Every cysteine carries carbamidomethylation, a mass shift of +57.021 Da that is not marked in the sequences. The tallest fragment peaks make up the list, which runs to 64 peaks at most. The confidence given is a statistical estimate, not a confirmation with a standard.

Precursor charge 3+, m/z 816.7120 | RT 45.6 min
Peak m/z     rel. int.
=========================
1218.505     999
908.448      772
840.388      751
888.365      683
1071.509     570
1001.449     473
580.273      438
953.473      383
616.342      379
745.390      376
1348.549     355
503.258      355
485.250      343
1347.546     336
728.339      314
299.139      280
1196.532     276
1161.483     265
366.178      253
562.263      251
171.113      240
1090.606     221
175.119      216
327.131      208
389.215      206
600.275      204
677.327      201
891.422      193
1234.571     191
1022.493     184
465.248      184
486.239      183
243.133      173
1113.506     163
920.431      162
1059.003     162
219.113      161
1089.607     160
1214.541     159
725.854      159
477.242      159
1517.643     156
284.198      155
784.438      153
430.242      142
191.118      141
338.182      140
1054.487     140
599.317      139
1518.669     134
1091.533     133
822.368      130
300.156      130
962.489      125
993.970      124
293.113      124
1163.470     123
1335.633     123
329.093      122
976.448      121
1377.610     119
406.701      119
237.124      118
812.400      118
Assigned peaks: 389.215 (y3) | 503.258 (y4) | 616.342 (y5) | 745.390 (y6) | 908.448 (y7) | 1071.509 (y8) | 1234.571 (y9) | 1335.633 (y10) | 366.178 (b3) | 465.248 (b4) | 580.273 (b5) | 677.327 (b6) | 840.388 (b7) | 953.473 (b8) | 477.242 (b8^2) | 1113.506 (b9) | 1214.541 (b10) | 1377.610 (b11) | 485.250 (y4-18) | 486.239 (y4-17) | 599.317 (y5-17) | 891.422 (y7-17) | 1054.487 (y8-17) | 562.263 (b5-18) | 1196.532 (b10-18) | 338.182 (a3) | 812.400 (a7) | 243.133 (int(EI)) | 293.113 (int(YE))
Sequence: EVHVDPYLCTYYYEINNQK
Probability: 99%
Alternative assignments: nothing close
Modifications: only the fixed ones
Molecular formula: C111H158N26O35S
Calculated monoisotopic mass: 2447.1104 Da
Explained intensity: 50%
Bonds covered: 14 of 18
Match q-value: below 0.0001
Measured neutral mass: 2447.114 Da

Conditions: The sample was digested using trypsin. These are HCD spectra acquired on Q Exactive HF.